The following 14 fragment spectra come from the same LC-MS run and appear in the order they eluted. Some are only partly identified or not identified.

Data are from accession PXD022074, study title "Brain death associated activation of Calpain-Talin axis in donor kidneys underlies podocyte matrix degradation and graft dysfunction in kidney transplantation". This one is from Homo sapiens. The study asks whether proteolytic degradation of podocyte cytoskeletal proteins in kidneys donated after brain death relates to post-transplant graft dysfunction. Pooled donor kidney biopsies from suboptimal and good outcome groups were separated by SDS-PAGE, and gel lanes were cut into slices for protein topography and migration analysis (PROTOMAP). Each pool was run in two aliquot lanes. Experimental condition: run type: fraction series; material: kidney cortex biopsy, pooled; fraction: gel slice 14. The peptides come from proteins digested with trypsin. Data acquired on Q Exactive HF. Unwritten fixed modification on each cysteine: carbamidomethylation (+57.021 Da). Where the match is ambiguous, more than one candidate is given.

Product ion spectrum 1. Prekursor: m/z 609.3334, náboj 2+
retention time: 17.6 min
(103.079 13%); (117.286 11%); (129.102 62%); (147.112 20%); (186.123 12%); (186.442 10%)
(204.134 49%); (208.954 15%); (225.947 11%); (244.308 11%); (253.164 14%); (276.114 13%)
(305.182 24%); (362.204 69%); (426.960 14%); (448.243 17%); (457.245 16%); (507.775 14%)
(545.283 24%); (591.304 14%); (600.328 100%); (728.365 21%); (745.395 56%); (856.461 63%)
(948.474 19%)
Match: IRDSAGQKGTGK
P(correct): 0.99
Mods: none
Bonds covered: 6 of 11
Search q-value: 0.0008
Organism: Homo sapiens
Annotation:
  129.102 y1-H2O
  147.112 y1
  186.123 y2-H2O
  204.134 y2
  253.164 b2-NH3
  305.182 y3
  362.204 y4
  448.243 b9-H2O++
  457.245 b9++
  600.328 prec-H2O++
  728.365 b7
  856.461 b8
  948.474 y10

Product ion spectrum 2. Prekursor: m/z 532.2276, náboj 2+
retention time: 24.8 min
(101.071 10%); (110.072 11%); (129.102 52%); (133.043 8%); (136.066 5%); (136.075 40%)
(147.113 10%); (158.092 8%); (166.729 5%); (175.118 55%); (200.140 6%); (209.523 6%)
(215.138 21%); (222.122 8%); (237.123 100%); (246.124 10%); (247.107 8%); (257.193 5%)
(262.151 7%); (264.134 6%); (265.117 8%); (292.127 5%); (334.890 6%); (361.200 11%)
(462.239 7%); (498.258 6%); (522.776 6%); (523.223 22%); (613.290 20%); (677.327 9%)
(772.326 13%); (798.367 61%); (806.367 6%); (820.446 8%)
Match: QYCNHWR
P(correct): 0.90
Mods: only the fixed ones
Bonds covered: 4 of 6
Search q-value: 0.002
Organism: Homo sapiens
Annotation:
  101.071 a1
  110.072 imm. H
  133.043 imm. C(cam)
  136.075 imm. Y
  158.092 y1-NH3
  175.118 y1
  264.134 a2
  292.127 b2
  361.200 y2
  498.258 y3
  523.223 prec-H2O++
  772.326 y5

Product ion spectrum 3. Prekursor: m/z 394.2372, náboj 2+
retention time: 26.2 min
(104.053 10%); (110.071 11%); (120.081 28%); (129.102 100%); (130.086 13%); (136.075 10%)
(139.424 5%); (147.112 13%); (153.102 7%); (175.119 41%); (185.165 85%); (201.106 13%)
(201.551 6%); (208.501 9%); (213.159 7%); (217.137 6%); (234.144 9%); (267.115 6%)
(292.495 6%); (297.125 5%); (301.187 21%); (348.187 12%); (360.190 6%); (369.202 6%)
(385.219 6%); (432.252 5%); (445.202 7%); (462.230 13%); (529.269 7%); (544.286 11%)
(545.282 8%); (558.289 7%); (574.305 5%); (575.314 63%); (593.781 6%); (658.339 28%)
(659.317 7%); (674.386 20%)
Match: LVLNNSK
P(correct): 0.99
Mods: none
Bonds covered: 6 of 6
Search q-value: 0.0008
Organism: Homo sapiens
Annotation:
  129.102 y1-H2O
  130.086 y1-NH3
  147.112 y1
  185.165 a2
  213.159 b2
  234.144 y2
  348.187 y3
  445.202 y4-NH3
  462.230 y4
  558.289 y5-NH3
  575.314 y5
  674.386 y6

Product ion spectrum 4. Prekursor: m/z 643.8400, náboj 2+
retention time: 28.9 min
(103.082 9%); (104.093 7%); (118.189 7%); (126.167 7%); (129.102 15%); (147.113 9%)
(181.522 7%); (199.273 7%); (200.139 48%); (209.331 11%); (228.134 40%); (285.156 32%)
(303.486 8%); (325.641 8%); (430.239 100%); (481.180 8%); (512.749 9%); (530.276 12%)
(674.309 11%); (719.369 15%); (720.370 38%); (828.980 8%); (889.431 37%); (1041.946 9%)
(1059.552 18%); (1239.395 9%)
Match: NLGLSKEDPASR
P(correct): 0.90
Mods: none
Bonds covered: 5 of 11
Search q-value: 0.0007
Organism: Homo sapiens
Annotation:
  200.139 a2
  228.134 b2
  285.156 b3
  430.239 y4
  530.276 y10++
  674.309 y6
  889.431 y8
  1059.552 y10

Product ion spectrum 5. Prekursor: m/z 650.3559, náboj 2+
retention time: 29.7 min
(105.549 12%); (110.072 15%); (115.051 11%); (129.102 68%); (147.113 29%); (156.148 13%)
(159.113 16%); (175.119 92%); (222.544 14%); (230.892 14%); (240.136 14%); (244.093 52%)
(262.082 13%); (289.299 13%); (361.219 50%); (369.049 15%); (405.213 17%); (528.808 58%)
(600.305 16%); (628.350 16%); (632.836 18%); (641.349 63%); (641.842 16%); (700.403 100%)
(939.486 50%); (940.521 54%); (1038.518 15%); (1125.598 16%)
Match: GGEVTRPLEVSR
P(correct): 0.90
Mods: none
Bonds covered: 5 of 11
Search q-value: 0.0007
Organism: Homo sapiens
Annotation:
  115.051 b2
  175.119 y1
  244.093 b3
  361.219 y3
  528.808 y9++
  600.305 b6
  641.349 prec-H2O++
  641.842 prec-NH3++
  700.403 y6
  939.486 b9
  940.521 y8-NH3
  1125.598 b11

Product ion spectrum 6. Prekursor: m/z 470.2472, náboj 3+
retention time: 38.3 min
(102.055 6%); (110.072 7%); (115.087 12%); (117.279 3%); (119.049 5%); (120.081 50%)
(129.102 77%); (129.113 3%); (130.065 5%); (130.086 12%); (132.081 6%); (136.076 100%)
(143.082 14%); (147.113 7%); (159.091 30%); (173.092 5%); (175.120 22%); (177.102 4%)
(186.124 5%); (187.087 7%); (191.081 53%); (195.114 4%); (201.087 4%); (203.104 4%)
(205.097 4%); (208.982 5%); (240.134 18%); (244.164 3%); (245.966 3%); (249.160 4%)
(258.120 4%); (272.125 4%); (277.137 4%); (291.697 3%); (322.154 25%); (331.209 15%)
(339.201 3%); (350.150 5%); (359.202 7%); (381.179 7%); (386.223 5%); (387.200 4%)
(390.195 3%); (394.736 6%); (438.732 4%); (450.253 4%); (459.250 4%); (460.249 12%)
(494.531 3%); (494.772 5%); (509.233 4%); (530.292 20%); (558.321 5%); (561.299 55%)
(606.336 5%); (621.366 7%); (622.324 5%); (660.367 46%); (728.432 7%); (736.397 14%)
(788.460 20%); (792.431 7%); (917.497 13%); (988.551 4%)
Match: YWAAEKVTEGVR
P(correct): 0.99
Mods: none
Bonds covered: 9 of 11
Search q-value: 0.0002
Organism: Homo sapiens
Annotation:
  102.055 imm. E
  115.087 AA-CO internal
  129.113 imm. R
  136.076 imm. Y
  143.082 AA internal
  159.091 imm. W
  173.092 AE-CO internal
  175.120 y1
  201.087 AE internal
  272.125 AAE internal
  322.154 a2
  331.209 y3
  350.150 b2
  386.223 y7-NH3++
  394.736 y7++
  450.253 y8-H2O++
  459.250 y8++
  460.249 y4
  494.772 y9++
  530.292 y10++
  561.299 y5
  660.367 y6
  788.460 y7
  917.497 y8
  988.551 y9

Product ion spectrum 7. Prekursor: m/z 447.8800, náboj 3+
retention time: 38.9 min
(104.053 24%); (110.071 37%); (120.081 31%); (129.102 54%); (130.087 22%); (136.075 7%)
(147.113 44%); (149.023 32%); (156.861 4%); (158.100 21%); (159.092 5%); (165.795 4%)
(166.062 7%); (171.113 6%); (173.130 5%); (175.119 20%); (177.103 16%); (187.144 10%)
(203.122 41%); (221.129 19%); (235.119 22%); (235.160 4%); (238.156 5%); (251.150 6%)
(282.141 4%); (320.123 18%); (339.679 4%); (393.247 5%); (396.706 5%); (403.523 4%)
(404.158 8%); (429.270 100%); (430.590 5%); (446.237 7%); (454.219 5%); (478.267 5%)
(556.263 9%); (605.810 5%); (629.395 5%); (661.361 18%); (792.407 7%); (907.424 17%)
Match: MVGFDMSKEAAR
P(correct): 0.99
Mods: none
Bonds covered: 6 of 11
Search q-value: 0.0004
Organism: Homo sapiens
Annotation:
  104.053 imm. M
  120.081 imm. F
  175.119 y1
  203.122 a2
  320.123 GFD internal
  396.706 y7++
  446.237 y4
  454.219 y8++
  556.263 y10++
  661.361 y6
  792.407 y7
  907.424 y8

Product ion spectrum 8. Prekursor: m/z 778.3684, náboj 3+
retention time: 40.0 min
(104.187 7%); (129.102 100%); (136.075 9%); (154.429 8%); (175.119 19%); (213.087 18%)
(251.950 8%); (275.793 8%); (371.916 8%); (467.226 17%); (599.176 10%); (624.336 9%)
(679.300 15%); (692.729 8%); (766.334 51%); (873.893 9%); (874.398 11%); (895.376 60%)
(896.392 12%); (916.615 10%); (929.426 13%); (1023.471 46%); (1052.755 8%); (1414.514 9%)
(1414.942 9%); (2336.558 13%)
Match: ETVKEFYGENIKESPDYER
P(correct): 0.90
Mods: none
Bonds covered: 7 of 18
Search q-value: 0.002
Organism: Homo sapiens
Annotation:
  136.075 imm. Y
  175.119 y1
  213.087 b2-H2O
  467.226 y3
  679.300 y5
  766.334 y6
  873.893 y14++
  874.398 y14++ isotope
  895.376 y7
  929.426 y15-H2O++
  1023.471 y8

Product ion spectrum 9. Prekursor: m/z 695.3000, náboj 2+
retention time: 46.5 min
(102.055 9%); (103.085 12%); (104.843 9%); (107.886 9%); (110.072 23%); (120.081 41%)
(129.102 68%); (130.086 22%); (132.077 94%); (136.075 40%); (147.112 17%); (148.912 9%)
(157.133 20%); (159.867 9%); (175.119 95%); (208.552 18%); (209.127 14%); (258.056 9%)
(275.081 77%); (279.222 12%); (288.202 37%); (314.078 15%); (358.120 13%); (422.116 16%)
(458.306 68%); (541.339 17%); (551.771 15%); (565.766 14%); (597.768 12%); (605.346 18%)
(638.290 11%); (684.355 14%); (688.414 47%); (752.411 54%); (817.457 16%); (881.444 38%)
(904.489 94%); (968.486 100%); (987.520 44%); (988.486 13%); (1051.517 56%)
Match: NCM(ox)SEFM(ox)GLIR
P(correct): 0.99
Mods: oxidation on M3 and oxidation on M7
Bonds covered: 9 of 10
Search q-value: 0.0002
Organism: Homo sapiens
Annotation:
  102.055 imm. E
  120.081 imm. F
  175.119 y1
  258.056 b2-NH3
  275.081 b2
  288.202 y2
  358.120 b3-CH4SO
  422.116 b3
  458.306 y4
  605.346 y5
  638.290 y10++
  688.414 y6-CH4SO
  752.411 y6
  817.457 y7-CH4SO
  881.444 y7
  904.489 y8-CH4SO
  968.486 y8
  1051.517 y9-CH4SO

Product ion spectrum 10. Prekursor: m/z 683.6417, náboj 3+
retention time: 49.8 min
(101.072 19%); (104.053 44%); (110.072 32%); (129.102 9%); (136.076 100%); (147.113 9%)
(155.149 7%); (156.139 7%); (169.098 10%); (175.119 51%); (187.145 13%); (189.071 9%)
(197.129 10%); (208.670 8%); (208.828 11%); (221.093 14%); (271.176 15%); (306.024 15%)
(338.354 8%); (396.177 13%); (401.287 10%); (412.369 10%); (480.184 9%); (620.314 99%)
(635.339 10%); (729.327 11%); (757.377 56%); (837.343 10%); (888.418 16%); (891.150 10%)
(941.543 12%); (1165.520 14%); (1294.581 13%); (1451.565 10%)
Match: YGMQLYQNYMHPYQGR
P(correct): 0.90
Mods: none
Bonds covered: 6 of 15
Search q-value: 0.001
Organism: Homo sapiens
Annotation:
  101.072 imm. Q
  104.053 imm. M
  110.072 imm. H
  136.076 imm. Y
  175.119 y1
  189.071 GM internal
  221.093 b2
  620.314 y5
  757.377 y6
  888.418 y7
  1165.520 y9

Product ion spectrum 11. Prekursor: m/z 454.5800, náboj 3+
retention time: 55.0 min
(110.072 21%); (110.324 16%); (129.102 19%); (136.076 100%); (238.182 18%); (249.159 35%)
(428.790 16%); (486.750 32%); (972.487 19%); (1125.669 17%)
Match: YLIFFKCKDK
P(correct): 0.60
Annotation:
  129.102 y1-H2O
  136.076 imm. Y
  249.159 a2
  486.750 b7++
  972.487 b7

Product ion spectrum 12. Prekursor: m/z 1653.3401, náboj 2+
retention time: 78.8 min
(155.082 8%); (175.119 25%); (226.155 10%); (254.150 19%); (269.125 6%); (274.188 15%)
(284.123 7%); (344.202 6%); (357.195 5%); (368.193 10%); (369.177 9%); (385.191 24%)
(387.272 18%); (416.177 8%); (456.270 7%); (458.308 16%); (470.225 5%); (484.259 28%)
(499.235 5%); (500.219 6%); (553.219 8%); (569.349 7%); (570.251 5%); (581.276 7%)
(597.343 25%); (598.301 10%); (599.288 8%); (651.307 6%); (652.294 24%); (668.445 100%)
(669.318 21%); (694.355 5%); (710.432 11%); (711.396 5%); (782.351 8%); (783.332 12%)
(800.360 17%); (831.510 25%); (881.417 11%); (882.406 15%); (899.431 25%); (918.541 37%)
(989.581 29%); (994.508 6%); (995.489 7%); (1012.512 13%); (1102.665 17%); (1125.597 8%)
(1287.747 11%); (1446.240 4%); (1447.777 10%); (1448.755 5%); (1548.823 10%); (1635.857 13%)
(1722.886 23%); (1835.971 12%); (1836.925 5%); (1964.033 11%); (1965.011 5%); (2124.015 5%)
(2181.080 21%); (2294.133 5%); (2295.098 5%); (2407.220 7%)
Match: DSVNPGVMVLLGCGALSSTCGQLASYPLALVR
P(correct): 0.99
Mods: only the fixed ones
Bonds covered: 23 of 31
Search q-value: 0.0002
Organism: Homo sapiens
Annotation:
  155.082 PG internal
  175.119 y1
  254.150 PGV internal
  269.125 NPG internal
  274.188 y2
  284.123 b3-H2O
  344.202 MVL internal
  368.193 VNPG internal
  385.191 PGVM internal
  387.272 y3
  416.177 b4
  458.308 y4
  484.259 PGVMV internal
  553.219 b6-NH3
  570.251 b6
  597.343 PGVMVL internal
  651.307 b7-H2O
  652.294 b7-NH3
  668.445 y6
  669.318 b7
  782.351 b8-H2O
  783.332 b8-NH3
  800.360 b8
  831.510 y7
  881.417 b9-H2O
  882.406 b9-NH3
  899.431 b9
  918.541 y8
  989.581 y9
  994.508 b10-H2O
  995.489 b10-NH3
  1012.512 b10
  1102.665 y10
  1125.597 b11
  1287.747 y12
  1447.777 y13
  1548.823 y14
  1635.857 y15
  1722.886 y16
  1835.971 y17
  1964.033 y19
  2181.080 y21

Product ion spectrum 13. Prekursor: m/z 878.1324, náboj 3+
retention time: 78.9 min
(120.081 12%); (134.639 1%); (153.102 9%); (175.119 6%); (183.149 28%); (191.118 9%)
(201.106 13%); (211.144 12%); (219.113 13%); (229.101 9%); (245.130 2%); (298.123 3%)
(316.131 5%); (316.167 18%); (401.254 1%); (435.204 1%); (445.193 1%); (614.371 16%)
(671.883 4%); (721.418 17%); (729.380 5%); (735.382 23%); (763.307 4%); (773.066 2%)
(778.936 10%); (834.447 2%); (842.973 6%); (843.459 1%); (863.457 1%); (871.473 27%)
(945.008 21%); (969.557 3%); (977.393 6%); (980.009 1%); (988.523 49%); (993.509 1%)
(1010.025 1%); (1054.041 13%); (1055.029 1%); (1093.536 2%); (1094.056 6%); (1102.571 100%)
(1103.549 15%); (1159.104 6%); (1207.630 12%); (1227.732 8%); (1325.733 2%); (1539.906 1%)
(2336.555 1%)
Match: AFPLPMSFGQDVDAAVGAALVMLRR
P(correct): 0.99
Mods: none
Bonds covered: 12 of 24
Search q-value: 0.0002
Organism: Homo sapiens
Annotation:
  120.081 imm. F
  175.119 y1
  183.149 PL-CO internal
  191.118 a2
  201.106 PM-CO internal
  211.144 PL internal
  219.113 b2
  229.101 PM internal
  245.130 FP internal
  298.123 PMS-H2O internal
  316.131 PMS internal
  316.167 b3
  614.371 y12++
  671.883 y13++
  721.418 y14++
  778.936 y15++
  834.447 y16-NH3++
  871.473 y17++
  945.008 y18++
  969.557 y9-NH3
  980.009 y19-NH3++
  988.523 y19++
  1054.041 y20++
  1094.056 y21-NH3++
  1102.571 y21++
  1159.104 y22++
  1207.630 y23++
  1227.732 y12
  1325.733 y13-NH3

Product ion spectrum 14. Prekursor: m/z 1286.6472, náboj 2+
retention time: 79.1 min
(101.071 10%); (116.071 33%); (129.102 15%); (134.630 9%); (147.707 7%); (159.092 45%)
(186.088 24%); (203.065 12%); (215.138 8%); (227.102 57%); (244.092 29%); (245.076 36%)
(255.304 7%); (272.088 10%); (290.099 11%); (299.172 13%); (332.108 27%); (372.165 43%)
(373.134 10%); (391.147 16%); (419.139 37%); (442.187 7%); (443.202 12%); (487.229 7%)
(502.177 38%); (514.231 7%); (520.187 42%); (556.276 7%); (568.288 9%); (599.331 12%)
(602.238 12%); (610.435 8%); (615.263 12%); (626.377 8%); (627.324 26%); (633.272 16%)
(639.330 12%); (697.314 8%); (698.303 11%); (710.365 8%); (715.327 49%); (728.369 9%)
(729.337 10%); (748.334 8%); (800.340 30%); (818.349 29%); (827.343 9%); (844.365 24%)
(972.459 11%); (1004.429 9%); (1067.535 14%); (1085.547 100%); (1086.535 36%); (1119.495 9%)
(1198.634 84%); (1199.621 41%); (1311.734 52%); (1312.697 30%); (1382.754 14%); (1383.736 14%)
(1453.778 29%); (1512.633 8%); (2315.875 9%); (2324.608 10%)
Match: GVNESDIEKLIIAAWGQLTSSDEP
P(correct): 0.90
Mods: none
Bonds covered: 11 of 23
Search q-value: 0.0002
Organism: Homo sapiens
Annotation:
  101.071 imm. Q
  116.071 y1
  129.102 a2
  159.092 imm. W
  186.088 GQ internal
  203.065 SD internal
  215.138 LT internal
  227.102 y2-H2O
  244.092 NE internal
  245.076 DE internal
  272.088 SSD-H2O internal
  290.099 SSD internal
  299.172 GQL internal
  332.108 ESD internal
  372.165 WGQ internal
  391.147 TSSD internal
  419.139 SSDE internal
  443.202 AWGQ internal
  602.238 b6
  697.314 b7-H2O
  698.303 b7-NH3
  715.327 b7
  748.334 y7
  827.343 b8-NH3
  844.365 b8
  972.459 b9
  1067.535 b10-H2O
  1085.547 b10
  1119.495 y10
  1198.634 b11
  1311.734 b12
  1382.754 b13
  1453.778 b14